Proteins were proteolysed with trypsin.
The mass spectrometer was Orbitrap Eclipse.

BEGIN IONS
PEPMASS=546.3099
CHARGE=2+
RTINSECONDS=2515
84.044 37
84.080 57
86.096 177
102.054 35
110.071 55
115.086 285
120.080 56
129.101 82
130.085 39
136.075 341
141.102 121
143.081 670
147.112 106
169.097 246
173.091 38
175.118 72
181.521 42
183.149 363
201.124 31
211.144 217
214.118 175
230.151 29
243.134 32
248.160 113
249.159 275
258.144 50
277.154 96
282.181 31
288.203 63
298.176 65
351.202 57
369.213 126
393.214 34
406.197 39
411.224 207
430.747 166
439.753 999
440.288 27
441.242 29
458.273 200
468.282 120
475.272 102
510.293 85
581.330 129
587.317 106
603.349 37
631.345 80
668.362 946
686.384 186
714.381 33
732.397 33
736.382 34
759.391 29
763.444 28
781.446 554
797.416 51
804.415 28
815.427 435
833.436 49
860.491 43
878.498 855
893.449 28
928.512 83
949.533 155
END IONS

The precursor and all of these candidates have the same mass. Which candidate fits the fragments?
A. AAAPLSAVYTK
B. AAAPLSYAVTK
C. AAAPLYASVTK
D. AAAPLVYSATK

It's A: AAAPLSAVYTK.

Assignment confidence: 99%
Annotation:
mz,ion
439.75,y(8)++
668.36,y(6)
878.50,y(8)
143.08,b(2)
781.45,y(7)
183.15,PL-CO internal
136.08,Imm-Y
115.09,a(2)
169.10,AP internal
211.14,PL internal
411.22,y(3)
86.10,Imm-L/I
214.12,b(3)
430.75,y(8)-H2O++
949.53,y(9)
581.33,y(5)
369.21,APLS internal
141.10,AP-CO internal
468.28,PLSAV internal
248.16,y(2)
147.11,y(1)
475.27,y(9)++
510.29,y(4)
129.10,y(1)-H2O
631.35,PLSAVY internal
298.18,PLS internal
84.08,Imm-K-NH3
258.14,SAV internal
860.49,y(8)-H2O
130.09,y(1)-NH3
393.21,y(3)-H2O
282.18,APL internal
201.12,LS internal
230.15,y(2)-H2O